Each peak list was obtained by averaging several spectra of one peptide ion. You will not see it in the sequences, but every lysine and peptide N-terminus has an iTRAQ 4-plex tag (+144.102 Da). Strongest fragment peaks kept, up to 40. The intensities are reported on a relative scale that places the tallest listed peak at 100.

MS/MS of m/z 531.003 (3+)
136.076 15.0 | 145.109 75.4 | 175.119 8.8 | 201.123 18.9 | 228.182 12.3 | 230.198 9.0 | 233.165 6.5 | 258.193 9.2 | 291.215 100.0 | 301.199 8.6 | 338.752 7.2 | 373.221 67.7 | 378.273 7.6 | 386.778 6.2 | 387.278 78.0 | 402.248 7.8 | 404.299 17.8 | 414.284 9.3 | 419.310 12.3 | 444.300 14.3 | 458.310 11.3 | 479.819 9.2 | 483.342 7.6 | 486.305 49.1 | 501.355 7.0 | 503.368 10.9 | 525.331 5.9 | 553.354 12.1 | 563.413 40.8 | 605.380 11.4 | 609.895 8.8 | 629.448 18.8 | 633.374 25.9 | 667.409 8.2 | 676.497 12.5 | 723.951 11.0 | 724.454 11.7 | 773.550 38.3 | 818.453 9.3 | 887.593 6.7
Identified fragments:
y1 +K 291.215
y2 +K 563.413
y3 +L 676.497
y3 2+ 338.752
y4 +P 773.550
y4 2+ 387.278
y5 +N 887.593
y5 2+ 444.300
y6 2+ +A 479.819
y7 2+ +F 553.354
y8 2+ +L 609.895
y9 2+ +D 667.409
b1 +I 258.193
b2 +D 373.221
b3 +L 486.305
b4 +F 633.374
b6 +AN 818.453
a1 230.198
a3 458.310
a4 605.380
precursor-NH3 3+ 525.331
internal-PLK 483.342
cleaved tag 145.109
ID: IDLFANPLKK
ID confidence: high
Modified residues: only the fixed ones | Molecular formula: C67[13C]9H127N16[15N]3O17 | Calculated mass: 1589.9870 Da | Intensity explained: 76% | Bonds covered: 9 of 9

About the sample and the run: In terms of species, the sample is from Plasmodium falciparum. Fragmentation used: HCD.